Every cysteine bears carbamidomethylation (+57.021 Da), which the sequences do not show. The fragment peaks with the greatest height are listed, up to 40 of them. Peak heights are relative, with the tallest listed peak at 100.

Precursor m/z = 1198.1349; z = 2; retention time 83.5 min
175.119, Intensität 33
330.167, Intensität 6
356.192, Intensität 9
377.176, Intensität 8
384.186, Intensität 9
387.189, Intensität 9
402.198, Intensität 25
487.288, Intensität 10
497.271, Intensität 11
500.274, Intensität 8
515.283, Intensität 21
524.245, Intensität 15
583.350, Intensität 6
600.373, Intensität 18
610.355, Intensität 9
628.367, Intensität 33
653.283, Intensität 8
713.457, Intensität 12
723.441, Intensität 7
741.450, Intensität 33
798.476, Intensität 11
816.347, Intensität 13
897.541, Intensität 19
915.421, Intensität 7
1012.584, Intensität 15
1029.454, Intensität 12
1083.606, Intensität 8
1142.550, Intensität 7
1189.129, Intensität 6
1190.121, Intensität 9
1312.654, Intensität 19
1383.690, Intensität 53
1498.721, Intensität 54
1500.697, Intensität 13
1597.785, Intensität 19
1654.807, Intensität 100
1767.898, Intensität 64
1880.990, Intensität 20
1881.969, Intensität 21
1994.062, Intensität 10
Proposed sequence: KGTDLLLGVDALGLNVYEFSDR
Confidence in the match: very strong, 99%
Other candidates: none
Modified residues: none | Explained intensity: 90% | Bond coverage: 16 of 21 | Protein's organism: Dreissena polymorpha | Measured neutral mass: 2394.255 Da | Order not shown by the fragments: K1-D4, L12-G13, S20-D21
Explained peaks: y(1)+ 175.119 | TDL internal 330.167 | y(3)+ 377.176 | b(4)-H2O+ 384.186 | GTDL internal 387.189 | b(4)+ 402.198 | a(5)+ 487.288 | b(5)-H2O+ 497.271 | b(5)+ 515.283 | y(4)+ 524.245 | a(6)+ 600.373 | b(6)-H2O+ 610.355 | b(6)+ 628.367 | y(5)+ 653.283 | a(7)+ 713.457 | b(7)-H2O+ 723.441 | b(7)+ 741.450 | b(8)+ 798.476 | y(6)+ 816.347 | b(9)+ 897.541 | y(7)+ 915.421 | y(8)+ 1029.454 | b(11)+ 1083.606 | y(9)+ 1142.550 | precursor-H2O++ 1189.129 | y(11)+ 1312.654 | y(12)+ 1383.690 | y(13)+ 1498.721 | y(14)+ 1597.785 | y(15)+ 1654.807 | y(16)+ 1767.898 | y(17)+ 1880.990 | y(18)+ 1994.062

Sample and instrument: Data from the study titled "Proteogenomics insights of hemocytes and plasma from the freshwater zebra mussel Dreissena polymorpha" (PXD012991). Material from Dreissena polymorpha was analysed. Proteins were subjected to digestion with trypsin. What were the spectra measured on? Q Exactive.